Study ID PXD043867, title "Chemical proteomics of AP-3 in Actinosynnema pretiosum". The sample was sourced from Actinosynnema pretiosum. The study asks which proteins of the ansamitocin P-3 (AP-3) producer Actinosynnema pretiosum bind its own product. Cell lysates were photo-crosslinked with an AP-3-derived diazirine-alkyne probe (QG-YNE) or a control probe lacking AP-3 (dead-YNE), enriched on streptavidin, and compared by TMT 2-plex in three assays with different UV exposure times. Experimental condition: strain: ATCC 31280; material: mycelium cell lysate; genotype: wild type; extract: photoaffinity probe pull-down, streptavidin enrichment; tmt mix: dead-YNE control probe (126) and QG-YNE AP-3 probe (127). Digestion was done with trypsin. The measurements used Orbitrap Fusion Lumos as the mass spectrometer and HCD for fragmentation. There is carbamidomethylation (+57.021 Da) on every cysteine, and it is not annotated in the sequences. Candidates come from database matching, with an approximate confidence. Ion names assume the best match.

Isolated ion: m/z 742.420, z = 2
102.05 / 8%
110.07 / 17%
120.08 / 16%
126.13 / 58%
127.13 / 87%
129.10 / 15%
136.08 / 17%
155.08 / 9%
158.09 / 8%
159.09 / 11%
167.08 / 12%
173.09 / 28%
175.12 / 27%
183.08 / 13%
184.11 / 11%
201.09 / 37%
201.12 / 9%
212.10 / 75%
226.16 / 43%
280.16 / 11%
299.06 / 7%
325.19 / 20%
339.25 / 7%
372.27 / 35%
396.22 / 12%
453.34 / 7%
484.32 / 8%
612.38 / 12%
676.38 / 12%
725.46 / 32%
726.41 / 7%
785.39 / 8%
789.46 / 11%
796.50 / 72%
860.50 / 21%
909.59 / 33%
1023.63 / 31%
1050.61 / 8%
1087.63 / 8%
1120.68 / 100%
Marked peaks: 175.12 y1, 676.38 y5, 789.46 y6, 860.50 y7, 1087.63 y9, 201.09 b2, 158.09 y1-17, 484.32 y4-64, 612.38 y5-64, 725.46 y6-64, 796.50 y7-64, 909.59 y8-64, 1023.63 y9-64, 1120.68 y10-64, 183.08 b2-18, 102.05 a1, 173.09 a2
Candidate: EAVPNIALQM[+15.9949]LLR [0.99]
Mods: oxidation on M10 | Chemical formula: C65H114N18O19S | Theoretical neutral mass: 1482.8228 Da | Bonds covered: 6 of 12 | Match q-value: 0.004 | Species: Actinosynnema pretiosum | Observed mass: 1482.825 Da